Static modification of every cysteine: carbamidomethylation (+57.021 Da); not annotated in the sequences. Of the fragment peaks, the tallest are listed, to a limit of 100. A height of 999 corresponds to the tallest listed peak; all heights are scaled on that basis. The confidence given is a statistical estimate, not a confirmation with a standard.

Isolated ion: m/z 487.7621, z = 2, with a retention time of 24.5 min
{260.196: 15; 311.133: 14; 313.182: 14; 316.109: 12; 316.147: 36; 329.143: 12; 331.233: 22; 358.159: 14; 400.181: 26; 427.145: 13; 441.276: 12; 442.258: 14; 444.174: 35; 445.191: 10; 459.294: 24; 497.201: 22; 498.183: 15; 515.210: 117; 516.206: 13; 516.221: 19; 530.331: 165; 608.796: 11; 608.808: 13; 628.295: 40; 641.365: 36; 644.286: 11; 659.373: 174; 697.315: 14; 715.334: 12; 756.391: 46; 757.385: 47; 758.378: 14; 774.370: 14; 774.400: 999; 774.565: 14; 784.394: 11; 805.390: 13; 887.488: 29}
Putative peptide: DLSEAQLAK (0.98)
Modified residues: none
Formula: C41H71N11O16
Monoisotopic mass: 973.5080 Da
Bond coverage: 5 of 8
Protein's organism: Candidatus Lokiarchaeum
Neutral mass: 973.510 Da
Cleavage: one end was not made by the enzyme
Residues the ladder does not order: D1-S3, A8-K9
What each peak is: 311.133 [int(EAQ-H2O)]; 316.147 [b3]; 329.143 [int(EAQ)]; 331.233 [y3]; 442.258 [y4-NH3]; 445.191 [b4]; 459.294 [y4]; 516.221 [b5]; 530.331 [y5]; 641.365 [y6-H2O]; 644.286 [b6]; 659.373 [y6]; 757.385 [b7]

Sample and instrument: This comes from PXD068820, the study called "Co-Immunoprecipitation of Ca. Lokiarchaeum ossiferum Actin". The sample is from Candidatus Lokiarchaeum ossiferum. Sample conditions: material: formaldehyde-crosslinked cell lysate; treatment: anti-Lokiactin antibody pull-down; extract: immunoprecipitation, on-bead digest. Proteolytic enzyme: trypsin. The experiment used timsTOF HT as its mass spectrometer.